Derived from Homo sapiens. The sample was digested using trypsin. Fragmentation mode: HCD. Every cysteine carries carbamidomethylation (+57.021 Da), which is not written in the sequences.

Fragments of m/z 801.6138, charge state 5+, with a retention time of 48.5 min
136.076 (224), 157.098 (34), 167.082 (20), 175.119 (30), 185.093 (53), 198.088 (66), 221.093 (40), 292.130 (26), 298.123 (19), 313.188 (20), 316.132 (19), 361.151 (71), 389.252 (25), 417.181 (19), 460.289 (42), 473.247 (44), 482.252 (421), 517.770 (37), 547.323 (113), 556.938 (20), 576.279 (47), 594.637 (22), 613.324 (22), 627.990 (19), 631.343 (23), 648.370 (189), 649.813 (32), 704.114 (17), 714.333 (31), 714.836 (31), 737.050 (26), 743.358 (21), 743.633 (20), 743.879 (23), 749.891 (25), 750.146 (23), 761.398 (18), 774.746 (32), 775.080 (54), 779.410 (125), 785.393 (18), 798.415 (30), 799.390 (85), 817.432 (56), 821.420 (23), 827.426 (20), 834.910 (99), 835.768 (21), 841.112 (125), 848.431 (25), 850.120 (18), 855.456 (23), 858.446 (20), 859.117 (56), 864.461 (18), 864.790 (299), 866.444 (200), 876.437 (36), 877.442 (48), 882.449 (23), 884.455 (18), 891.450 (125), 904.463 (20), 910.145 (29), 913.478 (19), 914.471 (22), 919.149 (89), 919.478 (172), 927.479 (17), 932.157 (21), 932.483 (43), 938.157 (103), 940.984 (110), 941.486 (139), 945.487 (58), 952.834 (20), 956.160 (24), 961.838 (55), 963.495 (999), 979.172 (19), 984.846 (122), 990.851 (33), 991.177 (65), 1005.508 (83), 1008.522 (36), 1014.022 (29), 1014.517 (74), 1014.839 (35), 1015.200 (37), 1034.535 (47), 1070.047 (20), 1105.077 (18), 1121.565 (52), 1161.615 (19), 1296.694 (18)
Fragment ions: {"y1 +R": 175.119, "y3 +TL": 389.252, "y4 +A": 460.289, "y5 +S": 547.323, "y6 +T": 648.370, "y7 +M": 779.410, "y8 +S": 866.444, "y9 +P": 963.495, "y9(2+)": 482.252, "y10 +A": 1034.535, "y10(2+)": 517.770, "y11 +S": 1121.565, "b6": 877.442, "b8(2+) +HH": 576.279, "b9(2+) +F": 649.813, "b10(2+) +E": 714.333, "b12(2+) +GI": 799.390, "b13(2+) +A": 834.910, "b13(3+)": 556.938, "b14(2+) +L": 891.450, "b14(3+)": 594.637, "b15(2+) +V": 940.984, "b16(2+) +E": 1005.508, "b18(2+) +KA": 1105.077, "b18(3+)": 737.050, "b19(2+) +L": 1161.615, "b19(3+)": 774.746, "b20(3+) +Q": 817.432, "b21(3+) +A": 841.112, "b22(3+) +A": 864.790, "b23(3+) +Y": 919.149, "b24(3+) +G": 938.157, "b25(3+) +A": 961.838, "b26(3+) +S": 990.851, "b27(3+) +A": 1014.517, "y6-17": 631.343, "y7-18": 761.398, "y8-18": 848.431, "y9-18": 945.487, "y9-18(2+)": 473.247, "b14-18(2+)": 882.449, "int(PS-28)": 157.098, "int(PS-18)": 167.082, "int(PS)": 185.093, "int(YG)": 221.093, "int(AYG)": 292.130, "int(PSM-18)": 298.123, "int(ALQ)": 313.188, "int(PSM)": 316.132, "int(PSMT)": 417.181, "Imm-Y": 136.076, "b10(2+) iso1": 714.836, "b19(3+) iso1": 775.080, "b23(3+) iso1": 919.478, "b15(2+) iso1": 941.486, "b26(3+) iso1": 991.177}
Matches:
1. NRYWKEHHFEGIALVEKALQAAYGASAPSMTSATLR 0.99
PTMs: none
Intensity explained: 82%
Source protein: Aldo-keto reductase family 7 member A3 (AKR7A3, O95154)
Location: 234-269
Organism: Homo sapiens
Precursor neutral mass: 4003.033 Da